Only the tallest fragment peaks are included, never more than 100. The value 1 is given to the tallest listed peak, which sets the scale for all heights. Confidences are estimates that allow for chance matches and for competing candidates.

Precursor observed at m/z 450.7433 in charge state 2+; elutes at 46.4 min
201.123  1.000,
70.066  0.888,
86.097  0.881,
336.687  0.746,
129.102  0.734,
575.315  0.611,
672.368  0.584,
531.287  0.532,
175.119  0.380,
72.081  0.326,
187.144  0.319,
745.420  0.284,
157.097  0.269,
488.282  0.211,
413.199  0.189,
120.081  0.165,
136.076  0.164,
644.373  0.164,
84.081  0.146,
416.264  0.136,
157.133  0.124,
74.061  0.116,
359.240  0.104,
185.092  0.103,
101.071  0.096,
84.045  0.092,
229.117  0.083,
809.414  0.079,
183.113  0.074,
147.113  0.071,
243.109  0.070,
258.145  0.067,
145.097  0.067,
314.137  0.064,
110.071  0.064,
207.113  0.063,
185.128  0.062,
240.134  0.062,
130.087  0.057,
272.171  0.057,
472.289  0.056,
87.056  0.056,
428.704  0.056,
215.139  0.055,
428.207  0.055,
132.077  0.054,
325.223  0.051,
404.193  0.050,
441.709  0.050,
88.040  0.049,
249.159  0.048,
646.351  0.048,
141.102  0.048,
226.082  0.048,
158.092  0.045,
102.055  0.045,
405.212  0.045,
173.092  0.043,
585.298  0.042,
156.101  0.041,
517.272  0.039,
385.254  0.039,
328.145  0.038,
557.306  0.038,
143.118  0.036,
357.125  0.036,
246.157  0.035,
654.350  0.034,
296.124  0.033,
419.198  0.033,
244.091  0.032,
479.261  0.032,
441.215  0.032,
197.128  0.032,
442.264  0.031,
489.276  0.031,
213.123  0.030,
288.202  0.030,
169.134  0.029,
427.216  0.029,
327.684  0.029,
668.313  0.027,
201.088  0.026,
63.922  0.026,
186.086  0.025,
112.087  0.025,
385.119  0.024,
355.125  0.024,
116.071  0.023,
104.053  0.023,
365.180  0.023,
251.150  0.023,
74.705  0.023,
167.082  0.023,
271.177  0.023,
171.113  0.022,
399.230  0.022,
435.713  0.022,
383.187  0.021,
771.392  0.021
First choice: DLPSEIAR (confident, 99%)
Modified residues: none
Elemental formula: C38H65N11O14
Theoretical neutral mass: 899.4712 Da
Matched intensity: 52%
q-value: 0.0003
Protein match: Peptidyl-prolyl cis-trans isomerase family protein (PBR_2815, D8DZV4)
Taxon: Segatella baroniae
Observed mass: 899.472 Da
Assigned peaks:
* 70.07 = imm(P)
* 84.05 = imm(E-18)
* 86.10 = imm(L/I)
* 88.04 = a1
* 102.06 = imm(E)
* 112.09 = imm(R-17)
* 157.13 = internal IA-28
* 158.09 = y1-17
* 167.08 = internal PS-18
* 175.12 = y1
* 185.09 = internal PS
* 185.13 = internal IA
* 201.12 = a2
* 229.12 = b2
* 246.16 = y2
* 296.12 = internal PSE-18
* 314.14 = internal PSE
* 327.68 = y6-18^2
* 336.69 = y6^2
* 359.24 = y3
* 413.20 = b4
* 427.22 = internal LPSE
* 488.28 = y4
* 557.31 = y5-18
* 575.32 = y5
* 654.35 = y6-18
* 672.37 = y6
Likely also present: GVTIDQIR (2+), giving b2 157.10, b3 258.15, y2 288.20, y3 416.26, y4 531.29, y5 644.37, y6 745.42

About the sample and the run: Taxon: Segatella baroniae B14. Conditions of this sample: strain: B14; material: cells; medium: M2-B. Proteolysis was carried out with trypsin. These are HCD spectra acquired on Q Exactive HF.